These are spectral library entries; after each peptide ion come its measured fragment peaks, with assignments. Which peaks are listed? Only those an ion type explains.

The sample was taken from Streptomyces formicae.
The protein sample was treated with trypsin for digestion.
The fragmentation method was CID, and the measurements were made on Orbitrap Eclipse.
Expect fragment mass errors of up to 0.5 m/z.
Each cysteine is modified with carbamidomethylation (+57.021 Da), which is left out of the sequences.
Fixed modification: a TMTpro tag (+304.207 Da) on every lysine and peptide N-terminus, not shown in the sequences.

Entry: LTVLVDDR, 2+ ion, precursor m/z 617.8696
273.08 4 y_2-NH3
290.16 53 y_2
418.30 8 b_1
519.29 5 b_2
590.32 3 a_3
608.78 12 precursor-H2O^2
731.48 10 b_4
817.44 9 y_7
830.56 10 b_5
945.61 100 b_6
946.54 9 b_6+i
1060.61 31 b_7
1061.59 4 b_7+i
Posterior probability: 0.99

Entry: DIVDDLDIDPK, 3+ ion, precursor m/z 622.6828
274.65 40 y_2^2
332.18 8 y_3^2
451.32 16 y_1
488.31 25 b_6^2
545.77 34 b_7^2
548.41 100 y_2
549.31 26 y_2+i
602.36 78 b_8^2
632.43 14 b_3
659.82 13 b_9^2
663.43 45 y_3
664.39 13 y_3+i
708.45 12 b_10^2
862.46 10 b_5
975.58 13 b_6
1090.57 38 b_7
1091.58 8 b_7+i
1318.70 17 b_9
1319.76 11 b_9+i
Posterior probability: 0.99

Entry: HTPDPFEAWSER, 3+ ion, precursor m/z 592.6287
272.16 9 b_2^2
378.17 87 b_4^2
391.21 7 y_3
442.24 16 b_1
500.35 15 b_6^2
511.28 50 y_8^2
543.31 45 b_2
544.31 7 b_2+i
555.76 11 b_7-H2O^2
564.83 24 b_7^2
577.21 14 y_4
586.68 23 precursor-H2O^3
617.30 32 y_10^2
648.31 18 y_5
667.83 8 y_11^2
755.42 29 b_4
777.36 16 y_6
778.41 8 y_6+i
1021.46 100 y_8
1022.44 46 y_8+i
Posterior probability: 0.99

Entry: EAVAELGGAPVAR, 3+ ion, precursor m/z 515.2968
370.69 8 y_8^2
402.71 22 b_5^2
442.24 36 y_4
443.22 7 y_4+i
450.23 4 b_6-H2O^2
459.25 95 b_6^2
470.73 4 y_10^2
487.79 100 b_7^2
551.82 41 b_9^2
570.32 49 y_6
571.38 11 y_6+i
604.35 7 b_3
627.35 78 y_7
628.34 20 y_7+i
675.42 6 b_4
740.37 5 y_8
804.44 34 b_5
805.40 9 b_5+i
Posterior probability: 0.99

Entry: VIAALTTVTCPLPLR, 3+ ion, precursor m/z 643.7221
385.24 31 y_3
528.33 100 b_8-H2O^2
537.39 26 b_8^2
578.92 22 b_9-H2O^2
587.87 52 b_9^2
588.40 15 b_3
595.39 52 y_5
596.39 14 y_5+i
658.83 18 b_10-H2O^2
659.40 17 b_4
667.82 6 b_10^2
755.45 36 y_6
756.43 9 y_6+i
772.80 22 b_12^2
856.46 57 y_7
857.43 22 y_7+i
877.94 5 b_14^2
955.54 11 y_8
1056.61 5 y_9
Posterior probability: 0.99